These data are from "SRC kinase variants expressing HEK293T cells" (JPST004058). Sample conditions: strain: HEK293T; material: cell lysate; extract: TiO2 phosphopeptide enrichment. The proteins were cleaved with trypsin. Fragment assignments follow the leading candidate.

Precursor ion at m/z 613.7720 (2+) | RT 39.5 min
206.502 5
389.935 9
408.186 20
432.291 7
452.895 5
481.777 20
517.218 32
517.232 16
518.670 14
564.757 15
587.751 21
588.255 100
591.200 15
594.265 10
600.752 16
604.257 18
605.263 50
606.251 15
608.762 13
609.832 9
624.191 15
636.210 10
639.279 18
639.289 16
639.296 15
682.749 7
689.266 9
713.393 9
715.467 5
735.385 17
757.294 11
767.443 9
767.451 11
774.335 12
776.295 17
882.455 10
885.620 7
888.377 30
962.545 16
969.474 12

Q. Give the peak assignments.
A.
y3 +VY(ph)R	517.218
y4 +A	588.255
y5 +W	774.335
y6 +N	888.377
b5	639.289
parent-NH3++	605.263

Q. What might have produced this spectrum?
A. (pyro)-QLNNWAVY(ph)R, probability 99%

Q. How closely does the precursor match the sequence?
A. The error is +1.1 ppm relative to the theoretical m/z of 613.7713.

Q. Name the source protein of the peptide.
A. Structural maintenance of chromosomes flexible hinge domain-containing protein 1 (SMCHD1, A6NHR9), residues 193 to 201.

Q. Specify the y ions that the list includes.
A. y3, y4, y5 and y6.